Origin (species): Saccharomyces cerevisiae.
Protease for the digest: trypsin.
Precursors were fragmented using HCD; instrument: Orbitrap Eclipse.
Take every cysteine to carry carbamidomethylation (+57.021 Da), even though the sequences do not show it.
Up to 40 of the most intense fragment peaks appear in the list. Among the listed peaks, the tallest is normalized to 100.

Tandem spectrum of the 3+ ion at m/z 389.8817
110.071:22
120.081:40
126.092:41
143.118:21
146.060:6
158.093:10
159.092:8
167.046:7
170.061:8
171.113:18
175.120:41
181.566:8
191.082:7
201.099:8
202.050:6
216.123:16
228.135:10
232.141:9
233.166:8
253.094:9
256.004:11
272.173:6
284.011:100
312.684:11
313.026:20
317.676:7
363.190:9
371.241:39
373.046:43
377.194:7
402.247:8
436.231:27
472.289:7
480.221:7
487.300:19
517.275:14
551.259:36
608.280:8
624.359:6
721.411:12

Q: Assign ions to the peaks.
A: [(175.120, "y1"), (126.092, "Imm-K(ac)-NH3"), (120.081, "Imm-F"), (371.241, "y3"), (110.071, "Imm-H"), (143.118, "Imm-K(ac)"), (228.135, "b2"), (158.093, "y1-NH3"), (480.221, "b4")]

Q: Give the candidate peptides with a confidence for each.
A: NLHDFK(ac)PVR (99%)

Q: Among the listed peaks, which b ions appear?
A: b2 and b4.